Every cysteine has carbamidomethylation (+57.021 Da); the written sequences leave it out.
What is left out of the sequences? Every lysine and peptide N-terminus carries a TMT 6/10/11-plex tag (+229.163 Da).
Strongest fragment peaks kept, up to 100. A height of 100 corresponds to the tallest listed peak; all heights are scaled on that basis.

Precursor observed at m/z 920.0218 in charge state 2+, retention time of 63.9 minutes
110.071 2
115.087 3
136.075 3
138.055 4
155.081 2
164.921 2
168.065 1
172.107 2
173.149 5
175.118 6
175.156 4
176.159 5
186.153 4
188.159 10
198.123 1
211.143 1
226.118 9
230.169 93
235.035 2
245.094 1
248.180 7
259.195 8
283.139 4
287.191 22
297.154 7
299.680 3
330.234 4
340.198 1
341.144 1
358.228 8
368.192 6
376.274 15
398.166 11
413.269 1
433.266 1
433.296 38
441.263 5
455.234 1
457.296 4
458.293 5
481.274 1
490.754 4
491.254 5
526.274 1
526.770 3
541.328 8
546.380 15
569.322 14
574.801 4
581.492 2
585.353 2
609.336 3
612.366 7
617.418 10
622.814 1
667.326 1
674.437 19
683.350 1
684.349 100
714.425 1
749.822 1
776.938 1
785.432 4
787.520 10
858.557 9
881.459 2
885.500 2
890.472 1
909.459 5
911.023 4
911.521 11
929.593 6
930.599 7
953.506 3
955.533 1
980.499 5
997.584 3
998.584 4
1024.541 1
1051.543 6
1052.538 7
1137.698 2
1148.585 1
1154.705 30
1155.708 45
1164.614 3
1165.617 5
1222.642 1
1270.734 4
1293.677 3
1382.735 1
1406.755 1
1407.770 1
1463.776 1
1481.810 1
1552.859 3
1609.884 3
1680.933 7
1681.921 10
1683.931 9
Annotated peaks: 376.27 y_1 +K, 433.30 y_2 +G, 546.38 y_3 +L, 617.42 y_4 +A, 674.44 y_5 +G, 787.52 y_6 +L, 858.56 y_7 +A, 929.59 y_8 +A, 1154.71 y_10 +PQ, 287.19 b_1 +G, 441.26 b_3 +PG, 569.32 b_4 +Q, 684.35 b_5 +D, 909.46 b_7 +PQ, 980.50 b_8 +A, 1051.54 b_9 +A, 1164.61 b_10 +L, 667.33 b_5-NH3, 259.20 a_1, 413.27 a_3, 541.33 a_4, 881.46 a_7, 155.08 internal PG, 198.12 internal PQ-CO, 226.12 internal PQ, 283.14 internal PGQ, 297.15 internal PQA, 341.14 internal QDP, 368.19 internal PQAA, 398.17 internal PGQD, 481.27 internal PQAAL, 230.17 whole tag, 930.60 y_8 M+1, 1052.54 b_9 M+1, 1155.71 y_10 M+1, 1165.62 b_10 M+1
Potential peptides:
* GPGQDPQAALGALGK as its M+1 isotope (90%)
Mods: only the fixed ones; Share of listed intensity explained: 72%; Backbone bonds with an ion: 12 of 14; Protein: Valine--tRNA ligase (Vars1, Q9Z1Q9); Position in protein: 123-137; Neutral mass: 1838.029 Da (M+1 peak)

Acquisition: Species sampled: Mus musculus. Conditions of this sample: material: CD4+ T cell blasts; extract: streptavidin affinity purification; mixed: p110δ-AviTag vs control pull-down, unstimulated vs TCR-stimulated. Protease used: trypsin. Instrument: Q Exactive Plus, HCD.